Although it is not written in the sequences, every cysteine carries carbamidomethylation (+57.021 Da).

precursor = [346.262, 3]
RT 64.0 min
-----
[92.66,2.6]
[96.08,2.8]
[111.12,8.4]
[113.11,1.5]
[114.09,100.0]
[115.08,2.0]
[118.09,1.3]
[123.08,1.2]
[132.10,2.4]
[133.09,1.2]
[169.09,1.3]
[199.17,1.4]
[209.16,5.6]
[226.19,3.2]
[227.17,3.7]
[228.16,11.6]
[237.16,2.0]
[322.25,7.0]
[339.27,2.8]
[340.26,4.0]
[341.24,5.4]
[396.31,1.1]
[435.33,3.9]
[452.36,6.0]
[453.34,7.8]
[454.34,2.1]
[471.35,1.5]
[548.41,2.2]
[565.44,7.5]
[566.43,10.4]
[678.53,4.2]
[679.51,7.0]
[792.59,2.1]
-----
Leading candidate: LLLLLLLLL
Probability: 0.10
Alternative assignments: LLILILLLL, 0.10; LILILLLLL, 0.10; LLLLLLLLI, 0.10; none of these, 0.60
I/L variants: identical fragment masses.
Observed mass: 1035.764 Da
Fragment matches for the first candidate: 114.09 is y1-H2O | 132.10 is y1 | 209.16 is b2-H2O | 227.17 is b2 | 322.25 is b3-H2O | 340.26 is b3 | 435.33 is b4-H2O | 453.34 is b4 | 471.35 is y4 | 548.41 is b5-H2O | 566.43 is b5 | 679.51 is b6 | 792.59 is b7

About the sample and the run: The sample was taken from Homo sapiens. Sample details: material: saliva. Proteolysis: trypsin. Measured on Q Exactive (HCD).